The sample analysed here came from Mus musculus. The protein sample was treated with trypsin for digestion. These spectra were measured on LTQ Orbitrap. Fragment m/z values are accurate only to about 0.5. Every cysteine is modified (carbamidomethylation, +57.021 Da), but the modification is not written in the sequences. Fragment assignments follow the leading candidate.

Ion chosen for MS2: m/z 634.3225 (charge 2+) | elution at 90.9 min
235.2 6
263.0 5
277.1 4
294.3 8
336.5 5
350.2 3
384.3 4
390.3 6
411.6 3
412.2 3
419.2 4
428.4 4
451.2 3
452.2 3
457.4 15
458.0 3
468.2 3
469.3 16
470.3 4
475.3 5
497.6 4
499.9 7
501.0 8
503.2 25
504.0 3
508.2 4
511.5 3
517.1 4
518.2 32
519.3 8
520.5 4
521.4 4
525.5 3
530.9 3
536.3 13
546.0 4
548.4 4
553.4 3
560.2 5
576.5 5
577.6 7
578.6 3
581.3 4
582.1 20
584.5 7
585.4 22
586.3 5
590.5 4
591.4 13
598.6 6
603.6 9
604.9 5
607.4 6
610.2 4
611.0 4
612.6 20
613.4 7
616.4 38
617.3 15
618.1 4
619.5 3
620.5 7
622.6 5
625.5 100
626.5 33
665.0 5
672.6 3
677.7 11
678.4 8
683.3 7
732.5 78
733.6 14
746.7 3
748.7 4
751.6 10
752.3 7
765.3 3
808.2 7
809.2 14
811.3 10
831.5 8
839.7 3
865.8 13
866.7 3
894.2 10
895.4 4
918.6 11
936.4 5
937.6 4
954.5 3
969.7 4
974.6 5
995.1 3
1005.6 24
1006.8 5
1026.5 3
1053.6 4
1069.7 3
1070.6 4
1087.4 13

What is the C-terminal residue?
R (arginine).

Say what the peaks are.
294.3 (y2 +LR[Label:13C(6)]), 457.4 (y3 +Y), 585.4 (y4 +Q), 732.5 (y5 +F), 831.5 (y6 +V), 918.6 (y7 +S), 1005.6 (y8 +S), 350.2 (b3 +DFS), 536.3 (b5 +SV), 683.3 (b6 +F), 811.3 (b7 +Q), 419.2 (b4-H2O), 518.2 (b5-H2O), 1070.6 (b9-NH3), 235.2 (a2), 625.5 (precursor-H2O 2+), 519.3 (b5-H2O 13C), 586.3 (y4 13C), 733.6 (y5 13C), 1006.8 (y8 13C)

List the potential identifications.
DFSSVFQYLR[Label:13C(6)], near certain

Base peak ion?
The ion at m/z 625.5 is precursor-H2O 2+, corresponding to the whole peptide after loss of water.

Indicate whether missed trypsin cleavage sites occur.
The peptide contains none.

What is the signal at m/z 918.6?
Ion y7 is the peak at m/z 918.6: the last 7 residues (SVFQYLR), charge 1+.